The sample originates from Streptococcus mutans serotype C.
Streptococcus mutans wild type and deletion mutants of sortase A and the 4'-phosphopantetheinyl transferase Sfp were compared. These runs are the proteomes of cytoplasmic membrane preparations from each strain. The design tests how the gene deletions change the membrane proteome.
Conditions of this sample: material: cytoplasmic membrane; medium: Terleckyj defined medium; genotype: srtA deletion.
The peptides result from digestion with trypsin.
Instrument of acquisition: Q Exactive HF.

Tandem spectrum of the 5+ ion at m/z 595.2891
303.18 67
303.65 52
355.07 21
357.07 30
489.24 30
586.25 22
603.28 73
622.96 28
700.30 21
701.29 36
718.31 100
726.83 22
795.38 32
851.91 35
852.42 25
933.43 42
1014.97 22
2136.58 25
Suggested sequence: VSDHKNNSGNYHVHLYYLLDNGEQR (confidence 90%)
Chemical formula: C129H190N40O42; Monoisotopic mass: 2971.3961 Da; Bonds covered: 9 of 24; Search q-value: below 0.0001; Measured neutral mass: 2971.409 Da
Assignments:
303.18  y2
489.24  y4
586.25  y5-NH3
603.28  y5
700.30  y6-H2O
701.29  y6-NH3
718.31  y6
726.83  b13²⁺
795.38  b7
851.91  b15²⁺
933.43  b16²⁺
1014.97  b17²⁺